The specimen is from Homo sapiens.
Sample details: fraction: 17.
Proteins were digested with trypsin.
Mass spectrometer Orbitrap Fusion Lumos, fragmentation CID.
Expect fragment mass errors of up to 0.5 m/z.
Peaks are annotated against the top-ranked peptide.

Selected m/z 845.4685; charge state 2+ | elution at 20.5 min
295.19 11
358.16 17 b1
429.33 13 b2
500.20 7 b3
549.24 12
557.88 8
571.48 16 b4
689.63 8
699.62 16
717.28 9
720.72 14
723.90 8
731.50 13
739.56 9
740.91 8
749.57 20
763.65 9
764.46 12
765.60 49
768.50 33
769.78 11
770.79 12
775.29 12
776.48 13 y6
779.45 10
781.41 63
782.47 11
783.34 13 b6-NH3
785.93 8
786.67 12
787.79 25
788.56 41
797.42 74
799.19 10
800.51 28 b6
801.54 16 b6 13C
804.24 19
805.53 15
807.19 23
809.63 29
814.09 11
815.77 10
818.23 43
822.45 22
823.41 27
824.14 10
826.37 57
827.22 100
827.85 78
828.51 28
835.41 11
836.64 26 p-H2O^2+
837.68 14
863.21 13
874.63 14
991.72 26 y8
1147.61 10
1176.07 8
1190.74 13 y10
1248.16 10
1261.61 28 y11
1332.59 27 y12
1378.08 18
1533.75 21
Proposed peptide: (tmt)-QAAAQTNSNAAGK(tmt)
Estimated confidence: highly likely, 85%
Modified residues: a TMT 6/10/11-plex tag on the N-terminus and a TMT 6/10/11-plex tag on K13 | Monoisotopic mass: 1688.9211 Da | Mass error: +0.8 ppm | Share of listed intensity explained: 18% | Backbone bonds with an ion: 7 of 12 | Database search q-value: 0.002 | Protein: SERPINE1 mRNA-binding protein 1 (SERBP1, Q8NC51) | Residues: 56-68 | Species: Homo sapiens | Specificity: one end was not made by the enzyme | Order not fixed by the main ion series: S8-K13